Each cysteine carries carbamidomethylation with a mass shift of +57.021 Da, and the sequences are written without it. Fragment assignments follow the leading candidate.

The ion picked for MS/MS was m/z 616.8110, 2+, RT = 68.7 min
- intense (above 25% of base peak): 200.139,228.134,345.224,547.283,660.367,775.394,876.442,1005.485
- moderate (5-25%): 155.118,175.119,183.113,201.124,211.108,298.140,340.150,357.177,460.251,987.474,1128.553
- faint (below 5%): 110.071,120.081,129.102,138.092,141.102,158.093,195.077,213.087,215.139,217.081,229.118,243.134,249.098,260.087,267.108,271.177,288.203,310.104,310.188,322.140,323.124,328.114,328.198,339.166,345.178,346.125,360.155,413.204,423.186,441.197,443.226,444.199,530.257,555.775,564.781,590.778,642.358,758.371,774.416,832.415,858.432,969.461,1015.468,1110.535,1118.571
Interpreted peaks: y1 +R 175.119, y2 +L 288.203, y3 +G 345.224, y4 +D 460.251, y5 +S 547.283, y6 +L 660.367, y7 +D 775.394, y8 +T 876.442, y9 +Q[Deamidated] 1005.485, y10 +L 1118.571, b2 +NL 228.134, b3 +Q[Deamidated] 357.177, y1-NH3 158.093, y2-NH3 271.177, y3-NH3 328.198, y4-NH3 443.226, y5-NH3 530.257, y6-H2O 642.358, y7-NH3 758.371, y8-H2O 858.432, y9-H2O 987.474, b2-NH3 211.108, b3-H2O 339.166, b3-NH3 340.150, b4-NH3 441.197, a2 200.139, int. LS-H2O 183.113, int. LS 201.124, int. LQ[Deamidated]-CO 215.139, int. TD 217.081, int. DL 229.118, int. LQ[Deamidated] 243.134, int. SDG 260.087, int. Q[Deamidated]TD-H2O 328.114, int. Q[Deamidated]TD 346.125
Likeliest peptide: NLQ[Deamidated]TDLSDGLR [99%]
Modified residues: deamidation on Q3 | Formula: C50H85N15O21 | Share of listed intensity explained: 86%

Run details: Sample from Homo sapiens. Recorded for this sample: clinical group: histologically normal; time: fetal; material: placenta; extract: basic reversed-phase peptide fractionation; method: basic reversed-phase fractionation, LTQ Orbitrap Elite; fraction: 18. Ions fragmented via HCD.